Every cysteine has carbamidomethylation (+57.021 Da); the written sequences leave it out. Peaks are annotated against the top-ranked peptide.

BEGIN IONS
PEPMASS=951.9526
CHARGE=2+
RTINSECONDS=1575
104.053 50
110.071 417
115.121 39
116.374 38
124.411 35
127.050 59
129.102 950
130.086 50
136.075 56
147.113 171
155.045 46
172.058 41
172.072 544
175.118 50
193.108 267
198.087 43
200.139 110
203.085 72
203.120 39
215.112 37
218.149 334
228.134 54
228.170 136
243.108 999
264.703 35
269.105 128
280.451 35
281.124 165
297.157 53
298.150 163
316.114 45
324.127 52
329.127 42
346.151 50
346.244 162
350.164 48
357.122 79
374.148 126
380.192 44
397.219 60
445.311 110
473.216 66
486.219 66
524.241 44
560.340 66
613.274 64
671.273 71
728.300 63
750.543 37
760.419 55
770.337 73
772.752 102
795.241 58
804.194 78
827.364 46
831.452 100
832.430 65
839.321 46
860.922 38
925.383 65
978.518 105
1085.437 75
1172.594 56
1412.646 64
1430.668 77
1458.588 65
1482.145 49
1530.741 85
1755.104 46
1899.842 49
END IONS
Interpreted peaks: 147.113: y(1); 218.149: y(2); 346.244: y(3); 445.311: y(4); 560.340: y(5); 760.419: y(7); 831.452: y(8); 978.518: y(9); 1172.594: y(11); 1430.668: y(13); 172.072: b(2); 243.108: b(3); 374.148: b(4); 473.216: b(5); 925.383: b(9); 1458.588: b(14); 129.102: y(1)-18; 130.086: y(1)-17; 200.139: y(2)-18; 155.045: b(2)-17; 357.122: b(4)-17; 770.337: b(15)-18^2+; 215.112: a(3); 346.151: a(4); 203.085: internal AM; 228.170: internal VK; 316.114: internal EEG; 324.127: internal EGH; 104.053: immonium M; 110.071: immonium H
Rank 1: GNAMVEEGHFAAEDVKAK 99%
Chemical formula: C81H127N23O28S
Precursor mass error: -1.8 ppm
Cleavages seen: 13 of 17
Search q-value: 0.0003
From protein: Spectrin alpha chain, non-erythrocytic 1 (Sptan1, P16546)
Measured neutral mass: 1901.891 Da
Order taken from the database: G1-N2, G8-H9, A12-E13

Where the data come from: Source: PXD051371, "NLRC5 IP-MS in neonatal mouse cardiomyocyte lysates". Sampled organism(s): Mus musculus. Cleaved with trypsin. The instrument in this experiment was Q Exactive HF; ions were fragmented by HCD.